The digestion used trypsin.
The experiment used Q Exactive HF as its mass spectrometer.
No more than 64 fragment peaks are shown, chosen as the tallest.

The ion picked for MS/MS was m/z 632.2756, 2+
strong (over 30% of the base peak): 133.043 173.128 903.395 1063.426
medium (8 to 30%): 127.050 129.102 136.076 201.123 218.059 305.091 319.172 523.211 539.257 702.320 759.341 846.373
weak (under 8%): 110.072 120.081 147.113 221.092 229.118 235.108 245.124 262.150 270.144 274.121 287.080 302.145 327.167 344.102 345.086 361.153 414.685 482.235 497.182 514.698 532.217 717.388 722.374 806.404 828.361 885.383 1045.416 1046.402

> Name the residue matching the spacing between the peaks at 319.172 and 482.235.
With a residue mass of 163.063, tyrosine (Y) matches the gap of 163.063.

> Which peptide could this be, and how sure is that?
SLC[Carbamidomethyl]GSGYGYGSR
Confidence: 99%

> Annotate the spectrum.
{"133.043": "imm. C(cam)", "136.076": "imm. Y", "173.128": "a2+", "201.123": "b2+", "218.059": "int(C[Carbamidomethyl]G)", "221.092": "int(GY)", "245.124": "y2-NH3+", "262.150": "y2+", "274.121": "int(LC[Carbamidomethyl])", "287.080": "int(C[Carbamidomethyl]GS-H2O)", "302.145": "y3-NH3+", "305.091": "int(C[Carbamidomethyl]GS)", "319.172": "y3+", "361.153": "b3+", "414.685": "y8-H2O++", "482.235": "y4+", "523.211": "y10-H2O++", "532.217": "y10++", "539.257": "y5+", "702.320": "y6+", "759.341": "y7+", "828.361": "y8-H2O+", "846.373": "y8+", "885.383": "y9-H2O+", "903.395": "y9+", "1045.416": "y10-H2O+", "1046.402": "y10-NH3+", "1063.426": "y10+"}